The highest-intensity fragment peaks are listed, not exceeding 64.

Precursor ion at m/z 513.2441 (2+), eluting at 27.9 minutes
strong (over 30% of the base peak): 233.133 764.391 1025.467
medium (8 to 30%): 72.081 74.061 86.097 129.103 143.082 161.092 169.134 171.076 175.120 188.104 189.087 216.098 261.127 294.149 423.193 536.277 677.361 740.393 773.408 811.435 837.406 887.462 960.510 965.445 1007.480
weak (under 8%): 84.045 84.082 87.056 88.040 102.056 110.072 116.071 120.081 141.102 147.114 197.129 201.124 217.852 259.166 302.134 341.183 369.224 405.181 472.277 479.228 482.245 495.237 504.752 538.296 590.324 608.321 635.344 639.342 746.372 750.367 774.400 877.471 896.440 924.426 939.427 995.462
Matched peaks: y1 +K = 147.114, y2 +M[Oxidation] = 294.149, y3 +E = 423.193, y4 +I = 536.277, y5 +V = 635.344, y6 +D = 750.367, y7 +S = 837.406, y8 +S = 924.426, b2 +TS = 189.087, y1-18 = 129.103, y3-18 = 405.181, y4-64 = 472.277, y7-64 = 773.408, b2-18 = 171.076, a1 = 74.061, a2 = 161.092, internal SDV = 302.134, immonium V = 72.081, immonium E-18 = 84.045, immonium K-17 = 84.082, immonium L/I = 86.097, immonium D = 88.040, immonium E = 102.056
Call: TSSDVIEM[Oxidation]K (high)
Chemical formula: C41H72N10O18S | Calculated mass: 1024.4747 Da | Error: -1.0 ppm | Matched intensity: 31% | Bonds covered: 8 of 8 | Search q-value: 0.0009 | Taxon: Homo sapiens | Order not shown by the fragments: none

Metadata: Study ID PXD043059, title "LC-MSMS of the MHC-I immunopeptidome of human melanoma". Organism of origin: Homo sapiens. Sample conditions: extract: MHC class I immunoprecipitated peptides. The peptides were not produced by a protease digestion step. Instrument for these spectra: orbitrap.